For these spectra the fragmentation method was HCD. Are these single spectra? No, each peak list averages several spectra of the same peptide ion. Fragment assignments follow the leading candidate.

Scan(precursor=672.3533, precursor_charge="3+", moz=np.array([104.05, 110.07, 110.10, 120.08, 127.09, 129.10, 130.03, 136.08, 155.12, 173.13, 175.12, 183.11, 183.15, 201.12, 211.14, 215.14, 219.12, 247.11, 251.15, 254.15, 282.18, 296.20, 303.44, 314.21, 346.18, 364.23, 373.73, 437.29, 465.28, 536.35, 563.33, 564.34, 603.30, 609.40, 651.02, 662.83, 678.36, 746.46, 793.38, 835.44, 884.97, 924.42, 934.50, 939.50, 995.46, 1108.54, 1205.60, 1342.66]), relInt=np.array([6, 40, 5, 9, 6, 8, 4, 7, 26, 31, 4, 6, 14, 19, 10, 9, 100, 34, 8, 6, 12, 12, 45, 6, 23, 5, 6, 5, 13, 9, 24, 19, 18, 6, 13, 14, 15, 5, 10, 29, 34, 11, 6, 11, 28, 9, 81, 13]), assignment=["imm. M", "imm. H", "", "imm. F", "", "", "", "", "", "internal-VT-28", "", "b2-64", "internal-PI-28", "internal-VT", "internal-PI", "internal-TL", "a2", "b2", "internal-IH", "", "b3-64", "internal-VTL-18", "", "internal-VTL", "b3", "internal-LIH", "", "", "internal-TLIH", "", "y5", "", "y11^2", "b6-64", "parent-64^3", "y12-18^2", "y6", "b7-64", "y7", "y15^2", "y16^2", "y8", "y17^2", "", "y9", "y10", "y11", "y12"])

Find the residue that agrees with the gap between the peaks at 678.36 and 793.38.
The spacing of 115.02 matches aspartate (D), whose residue mass is 115.03.

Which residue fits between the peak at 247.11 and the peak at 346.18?
gap=99.07; residue=valine (V); residue mass=99.07

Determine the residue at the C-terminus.
Residue: alanine (A).

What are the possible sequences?
1. M[Oxidation]VVTLIHPIAMDDGLRFA, probability 99%

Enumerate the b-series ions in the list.
b2 and b3.

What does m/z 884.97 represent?
m/z 884.97 is labelled y16^2, which refers to the last 16 residues (VTLIHPIAMDDGLRFA), charge 2+.